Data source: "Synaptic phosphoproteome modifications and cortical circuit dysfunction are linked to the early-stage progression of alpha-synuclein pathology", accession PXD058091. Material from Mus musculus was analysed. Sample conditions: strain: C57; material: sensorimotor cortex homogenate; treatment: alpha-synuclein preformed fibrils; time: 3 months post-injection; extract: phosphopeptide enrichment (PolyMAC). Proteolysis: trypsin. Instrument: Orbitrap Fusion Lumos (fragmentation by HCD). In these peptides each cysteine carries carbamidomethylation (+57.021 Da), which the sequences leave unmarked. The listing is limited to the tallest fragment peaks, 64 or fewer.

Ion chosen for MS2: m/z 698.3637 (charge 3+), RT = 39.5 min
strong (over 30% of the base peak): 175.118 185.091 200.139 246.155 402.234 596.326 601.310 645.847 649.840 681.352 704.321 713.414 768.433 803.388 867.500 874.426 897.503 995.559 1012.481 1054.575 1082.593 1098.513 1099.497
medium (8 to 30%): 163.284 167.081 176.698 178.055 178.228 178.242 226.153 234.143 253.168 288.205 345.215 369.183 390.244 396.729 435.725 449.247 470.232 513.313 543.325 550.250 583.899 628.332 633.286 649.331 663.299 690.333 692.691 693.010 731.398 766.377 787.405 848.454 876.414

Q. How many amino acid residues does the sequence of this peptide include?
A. A total of 19 residues.

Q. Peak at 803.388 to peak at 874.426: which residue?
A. The peaks are 71.038 apart, matching alanine (A) with residue mass 71.037.

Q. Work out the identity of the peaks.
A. 175.118 -> y1, 246.155 -> y2, 633.286 -> y5, 704.321 -> y6, 803.388 -> y7, 874.426 -> y8, 1098.513 -> y10, 768.433 -> b7, 867.500 -> b8, 995.559 -> b9, 1082.593 -> b10, 645.847 -> b12++, 690.333 -> y13-NH3++, 253.168 -> b2-NH3, 692.691 -> precursor-NH3+++

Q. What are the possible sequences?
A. LRGIEQAVQSHAVAEEEAR
Certainty: high

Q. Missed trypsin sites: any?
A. Yes, 1; the enzyme did not cut after R2.

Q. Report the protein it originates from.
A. MICOS complex subunit Mic60 (Immt, Q8CAQ8), residues 545 to 563.

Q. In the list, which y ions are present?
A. y1, y2, y5, y6, y7, y8 and y10.